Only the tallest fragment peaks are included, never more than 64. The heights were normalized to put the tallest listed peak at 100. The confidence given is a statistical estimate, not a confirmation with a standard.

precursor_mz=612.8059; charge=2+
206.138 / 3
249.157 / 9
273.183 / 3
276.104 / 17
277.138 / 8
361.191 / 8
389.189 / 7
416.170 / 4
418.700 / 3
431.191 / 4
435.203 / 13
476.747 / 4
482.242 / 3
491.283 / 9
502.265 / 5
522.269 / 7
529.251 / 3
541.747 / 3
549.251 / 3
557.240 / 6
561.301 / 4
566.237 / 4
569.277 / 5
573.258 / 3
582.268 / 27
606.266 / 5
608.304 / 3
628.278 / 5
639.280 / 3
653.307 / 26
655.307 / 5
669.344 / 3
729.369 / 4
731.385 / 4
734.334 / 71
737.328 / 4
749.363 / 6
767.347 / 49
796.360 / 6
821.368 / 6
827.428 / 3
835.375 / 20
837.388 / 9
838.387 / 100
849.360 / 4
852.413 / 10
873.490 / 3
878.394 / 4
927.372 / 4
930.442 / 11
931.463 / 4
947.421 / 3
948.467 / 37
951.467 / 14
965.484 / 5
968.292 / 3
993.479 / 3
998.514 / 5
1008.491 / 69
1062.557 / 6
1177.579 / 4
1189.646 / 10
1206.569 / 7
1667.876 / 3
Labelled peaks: 435.20 -> y3 +MER | 566.24 -> y4 +M | 734.33 -> y6 +PA | 835.38 -> y7 +T | 948.47 -> y8 +L | 491.28 -> b4 | 930.44 -> y8-H2O | 522.27 -> y9-H2O^2+ | 249.16 -> a2
Proposed sequence: YILTPAMMER
ID confidence: 0.98
Molecular formula: C54H89N13O15S2
Calculated monoisotopic mass: 1223.6043 Da
Precursor error: -5.7 ppm
Cleavages seen: 5 of 9
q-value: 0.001
Source protein: Galanin (SAMN05444388_106139, A0A1M5Q1S0)
Taxon: Flavobacterium johnsoniae
Observed mass: 1223.597 Da
Residues the ladder does not order: Y1-I2, P5-A6, M8-R10
Looks chimeric with: SMGLANAFMER (2+), giving 582.27 -> y4 | 653.31 -> y5 | 767.35 -> y6 | 838.39 -> y7 | 951.47 -> y8 | 1008.49 -> y9

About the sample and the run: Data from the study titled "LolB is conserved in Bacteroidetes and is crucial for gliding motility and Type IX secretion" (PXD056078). Taxonomy: Flavobacterium johnsoniae. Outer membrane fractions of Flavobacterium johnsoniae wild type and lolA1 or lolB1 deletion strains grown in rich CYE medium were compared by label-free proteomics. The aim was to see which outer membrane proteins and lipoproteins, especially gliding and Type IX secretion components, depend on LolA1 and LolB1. The proteins were cleaved with trypsin. For these measurements the instrument was timsTOF Pro.